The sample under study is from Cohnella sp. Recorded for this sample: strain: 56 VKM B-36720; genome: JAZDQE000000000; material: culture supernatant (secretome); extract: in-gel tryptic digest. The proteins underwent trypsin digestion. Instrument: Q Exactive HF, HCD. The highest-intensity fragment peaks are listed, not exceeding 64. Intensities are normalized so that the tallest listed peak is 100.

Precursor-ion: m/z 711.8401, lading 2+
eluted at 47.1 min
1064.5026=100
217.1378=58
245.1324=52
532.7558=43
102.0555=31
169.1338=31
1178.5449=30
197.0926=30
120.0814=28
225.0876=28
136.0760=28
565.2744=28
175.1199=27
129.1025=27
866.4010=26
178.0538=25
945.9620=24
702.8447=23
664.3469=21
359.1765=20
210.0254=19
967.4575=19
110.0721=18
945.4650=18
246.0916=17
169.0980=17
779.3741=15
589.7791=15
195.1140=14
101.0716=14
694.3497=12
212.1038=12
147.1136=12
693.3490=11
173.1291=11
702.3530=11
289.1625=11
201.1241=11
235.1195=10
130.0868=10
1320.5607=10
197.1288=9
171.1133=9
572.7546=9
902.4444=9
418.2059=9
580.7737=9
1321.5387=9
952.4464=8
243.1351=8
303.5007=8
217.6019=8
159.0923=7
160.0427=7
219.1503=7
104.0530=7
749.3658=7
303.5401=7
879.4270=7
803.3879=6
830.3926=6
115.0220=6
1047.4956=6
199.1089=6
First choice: LMNPTSDVFENR (99%)
Molecular formula: C60H95N17O21S
Theoretical neutral mass: 1421.6609 Da
Mass error: +3.3 ppm
Protein: Homocysteine synthase (KB449_21880, A0ABT6TLA0)
Observed mass: 1421.666 Da
Stretches of unproven order: L1-M2
Assignments:
y1 +R: 175.12
y2 +N: 289.16
y3 +E: 418.21
y4 +F: 565.27
y5 +V: 664.35
y6 +D: 779.37
y7 +S: 866.40
y8 +T: 967.46
y9 +P: 1064.50
y9^2+: 532.76
y10 +N: 1178.54
y10^2+: 589.78
b2 +LM: 245.13
b3 +N: 359.18
y10-H2O^2+: 580.77
a2: 217.14
PT-CO internal: 171.11
PT internal: 199.11
NP internal: 212.10
MN internal: 246.09
E immonium: 102.06
M immonium: 104.05
F immonium: 120.08